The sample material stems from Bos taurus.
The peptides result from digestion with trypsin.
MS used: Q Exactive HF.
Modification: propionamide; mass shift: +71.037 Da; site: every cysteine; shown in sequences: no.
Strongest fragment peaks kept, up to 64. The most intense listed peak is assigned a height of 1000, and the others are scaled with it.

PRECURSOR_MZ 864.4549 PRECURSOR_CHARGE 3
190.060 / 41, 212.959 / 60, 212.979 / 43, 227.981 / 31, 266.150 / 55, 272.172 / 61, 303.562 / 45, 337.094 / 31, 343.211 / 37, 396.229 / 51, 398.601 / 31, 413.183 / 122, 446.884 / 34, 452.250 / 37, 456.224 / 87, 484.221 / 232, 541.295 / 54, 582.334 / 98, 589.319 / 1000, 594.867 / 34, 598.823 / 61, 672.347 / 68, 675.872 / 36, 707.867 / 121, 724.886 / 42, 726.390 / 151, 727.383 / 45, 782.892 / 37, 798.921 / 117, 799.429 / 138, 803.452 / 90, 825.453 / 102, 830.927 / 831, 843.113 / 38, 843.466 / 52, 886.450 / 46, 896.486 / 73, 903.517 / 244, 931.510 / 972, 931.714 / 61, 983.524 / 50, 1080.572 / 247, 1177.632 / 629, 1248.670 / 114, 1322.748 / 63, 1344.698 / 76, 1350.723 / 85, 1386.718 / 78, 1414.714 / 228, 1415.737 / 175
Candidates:
* AAPRPAPAAQPPAM(ox)APPSAVGSPAAAPR	confident
PTMs: oxidation on M14; Molecular formula: C113H183N35O33S; Calculated mass: 2590.3438 Da; Error: -0.4 ppm; Matched intensity: 78%; Bonds covered: 12 of 27; Order not fixed by the main ion series: A1-A9, P11-M14, G21-S22, P23-A25, P27-R28
Annotated peaks:
- 589.319: y13++
- 931.510: b10+
- 830.927: y18++
- 1177.632: y13+
- 1080.572: y12+
- 903.517: a10+
- 484.221: PPAM(ox)A internal
- 1414.714: b15+
- 726.390: y8+
- 413.183: PPAM(ox) internal
- 707.867: b15++
- 1248.670: y14+
- 825.453: y9+
- 582.334: y6+
- 803.452: b9+
- 1350.723: b15-CH4SO+
- 896.486: y10+
- 672.347: b14++
- 272.172: y2+
- 266.150: PAP internal
- 983.524: y11+
- 886.450: y19-NH3++
- 452.250: PPSAV internal
- 343.211: y3+